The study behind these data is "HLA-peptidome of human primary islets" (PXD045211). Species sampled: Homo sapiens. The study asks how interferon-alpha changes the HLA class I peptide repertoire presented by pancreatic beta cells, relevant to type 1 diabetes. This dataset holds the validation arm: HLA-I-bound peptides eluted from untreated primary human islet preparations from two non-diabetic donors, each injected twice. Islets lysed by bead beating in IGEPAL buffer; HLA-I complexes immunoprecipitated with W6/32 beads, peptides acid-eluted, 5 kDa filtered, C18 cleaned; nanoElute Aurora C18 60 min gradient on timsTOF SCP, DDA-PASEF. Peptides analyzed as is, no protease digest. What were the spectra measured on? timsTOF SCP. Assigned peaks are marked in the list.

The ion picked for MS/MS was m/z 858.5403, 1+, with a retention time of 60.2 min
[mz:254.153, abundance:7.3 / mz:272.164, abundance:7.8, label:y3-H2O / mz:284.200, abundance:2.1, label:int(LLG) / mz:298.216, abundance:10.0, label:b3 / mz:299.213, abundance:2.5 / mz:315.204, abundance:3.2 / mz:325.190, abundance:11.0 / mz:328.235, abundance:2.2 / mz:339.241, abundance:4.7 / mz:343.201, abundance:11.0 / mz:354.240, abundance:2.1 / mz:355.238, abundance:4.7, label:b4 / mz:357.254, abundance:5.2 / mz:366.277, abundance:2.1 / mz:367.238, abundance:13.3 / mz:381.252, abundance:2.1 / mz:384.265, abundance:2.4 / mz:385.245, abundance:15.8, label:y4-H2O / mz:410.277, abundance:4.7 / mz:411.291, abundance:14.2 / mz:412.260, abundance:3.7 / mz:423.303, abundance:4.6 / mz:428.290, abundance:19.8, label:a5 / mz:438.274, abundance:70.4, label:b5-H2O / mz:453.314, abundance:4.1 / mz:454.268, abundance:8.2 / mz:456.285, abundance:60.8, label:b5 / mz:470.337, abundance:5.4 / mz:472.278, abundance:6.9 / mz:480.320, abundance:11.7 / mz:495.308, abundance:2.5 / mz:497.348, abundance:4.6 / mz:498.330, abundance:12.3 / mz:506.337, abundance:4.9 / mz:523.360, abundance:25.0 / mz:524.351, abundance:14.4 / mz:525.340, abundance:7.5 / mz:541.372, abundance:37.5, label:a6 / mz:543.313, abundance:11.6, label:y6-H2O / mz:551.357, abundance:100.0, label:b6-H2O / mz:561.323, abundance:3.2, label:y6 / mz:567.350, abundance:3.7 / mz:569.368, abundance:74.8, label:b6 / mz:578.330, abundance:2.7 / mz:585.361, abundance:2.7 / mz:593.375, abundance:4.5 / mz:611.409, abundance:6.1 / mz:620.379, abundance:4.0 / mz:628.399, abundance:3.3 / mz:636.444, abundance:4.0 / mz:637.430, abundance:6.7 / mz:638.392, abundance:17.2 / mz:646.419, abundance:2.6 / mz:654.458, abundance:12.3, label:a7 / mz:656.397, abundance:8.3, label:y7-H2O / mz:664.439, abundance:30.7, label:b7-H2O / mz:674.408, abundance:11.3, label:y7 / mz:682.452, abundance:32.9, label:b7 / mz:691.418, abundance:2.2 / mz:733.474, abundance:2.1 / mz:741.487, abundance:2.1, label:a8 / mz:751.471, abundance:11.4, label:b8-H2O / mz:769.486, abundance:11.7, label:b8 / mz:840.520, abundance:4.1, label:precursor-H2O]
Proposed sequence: ALLGTIISA (99%)
PTMs: none
Molecular formula: C39H71N9O12
Error: +12.6 ppm
Share of listed intensity explained: 67%
Protein: E3 ubiquitin-protein ligase AMFR (AMFR, Q9UKV5)
Location: 24-32
Taxon: Homo sapiens
Neutral mass: 857.533 Da
Stretches of unproven order: A1-L2